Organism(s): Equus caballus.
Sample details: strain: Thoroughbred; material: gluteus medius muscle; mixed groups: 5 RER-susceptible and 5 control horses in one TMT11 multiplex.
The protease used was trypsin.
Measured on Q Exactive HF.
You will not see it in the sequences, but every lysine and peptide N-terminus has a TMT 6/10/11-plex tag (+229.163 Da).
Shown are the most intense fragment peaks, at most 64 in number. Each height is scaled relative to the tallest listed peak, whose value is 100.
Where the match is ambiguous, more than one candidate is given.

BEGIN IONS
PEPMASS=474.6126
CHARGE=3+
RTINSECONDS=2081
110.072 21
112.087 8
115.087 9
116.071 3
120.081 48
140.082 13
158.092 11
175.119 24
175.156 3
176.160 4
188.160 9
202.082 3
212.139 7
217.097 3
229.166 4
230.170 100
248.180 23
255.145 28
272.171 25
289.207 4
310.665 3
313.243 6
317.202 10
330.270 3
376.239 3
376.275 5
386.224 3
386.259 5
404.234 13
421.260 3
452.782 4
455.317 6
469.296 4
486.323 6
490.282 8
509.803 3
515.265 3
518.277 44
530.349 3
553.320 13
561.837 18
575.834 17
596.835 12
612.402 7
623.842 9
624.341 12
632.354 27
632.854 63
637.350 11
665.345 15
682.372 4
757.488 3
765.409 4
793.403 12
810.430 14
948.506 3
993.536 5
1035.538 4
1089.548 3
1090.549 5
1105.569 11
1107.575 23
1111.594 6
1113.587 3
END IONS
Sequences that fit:
  SSNFQKPR, 99%
Molecular formula: C57[13C]8H106N16[15N]2O17 | Theoretical neutral mass: 1420.8192 Da | Precursor mass error: -2.3 ppm | Share of listed intensity explained: 53% | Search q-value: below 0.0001 | Source protein: Myosin-7 (MYH7, Q8MJU9) | Protein's organism: Equus caballus | Precursor neutral mass: 1420.816 Da
Peak labels: 112.087 imm R-NH3 | 120.081 imm F | 158.092 y1-NH3 | 175.119 y1 | 230.170 whole tag | 255.145 y2-NH3 | 272.171 y2 | 289.207 a1 | 317.202 b1 | 376.239 a2 | 386.224 b2-H2O | 404.234 b2 | 452.782 y5²⁺ | 490.282 a3 | 509.803 y6²⁺ | 518.277 b3 | 553.320 y7²⁺ | 575.834 b6²⁺ | 612.402 y3-NH3 | 637.350 a4 | 665.345 b4 | 757.488 y4 | 765.409 a5 | 793.403 b5